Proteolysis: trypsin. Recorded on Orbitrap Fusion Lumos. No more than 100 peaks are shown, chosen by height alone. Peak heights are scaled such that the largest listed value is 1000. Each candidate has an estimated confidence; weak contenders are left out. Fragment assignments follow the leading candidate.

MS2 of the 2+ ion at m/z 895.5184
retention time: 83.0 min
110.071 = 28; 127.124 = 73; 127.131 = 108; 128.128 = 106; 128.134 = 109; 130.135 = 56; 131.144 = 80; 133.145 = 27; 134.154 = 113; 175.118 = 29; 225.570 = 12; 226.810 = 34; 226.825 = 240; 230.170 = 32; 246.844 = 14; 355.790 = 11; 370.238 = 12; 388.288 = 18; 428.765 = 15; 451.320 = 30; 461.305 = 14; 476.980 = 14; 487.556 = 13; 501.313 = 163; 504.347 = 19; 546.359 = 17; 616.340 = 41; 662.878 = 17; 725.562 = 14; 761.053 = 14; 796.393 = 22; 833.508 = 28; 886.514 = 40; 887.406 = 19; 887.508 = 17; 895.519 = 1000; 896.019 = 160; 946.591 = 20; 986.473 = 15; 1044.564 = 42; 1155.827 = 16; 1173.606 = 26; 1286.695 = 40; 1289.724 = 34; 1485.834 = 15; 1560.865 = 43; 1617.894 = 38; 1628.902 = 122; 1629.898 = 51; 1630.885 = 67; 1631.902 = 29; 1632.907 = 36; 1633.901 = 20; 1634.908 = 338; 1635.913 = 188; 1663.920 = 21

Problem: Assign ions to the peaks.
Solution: 175.118 -> y1 +R; 501.313 -> y4 +LVN; 616.340 -> y5 +D; 1044.564 -> y9; 1173.606 -> y10 +E; 1286.695 -> y11 +L; 504.347 -> b2 +AK(tmtpro); 833.508 -> b5 +LES; 946.591 -> b6 +L; 1289.724 -> b9 +VED; 886.514 -> precursor-H2O^2; 895.519 -> precursor^2; 127.124 -> tag reporter; 127.131 -> tag reporter; 128.128 -> tag reporter; 128.134 -> tag reporter; 130.135 -> tag reporter; 131.144 -> tag reporter; 133.145 -> tag reporter; 134.154 -> tag reporter; 896.019 -> precursor^2 isotope

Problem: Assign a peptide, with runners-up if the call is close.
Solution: {"AK(tmtpro)LESLVEDLVNR": 0.99}

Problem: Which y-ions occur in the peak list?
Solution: y1, y4, y5, y9, y10 and y11.

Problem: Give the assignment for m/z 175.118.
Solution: m/z: 175.118 | Ion: y1 | Description: the last residue (R), charge 1+

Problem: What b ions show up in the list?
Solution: b2, b5, b6 and b9.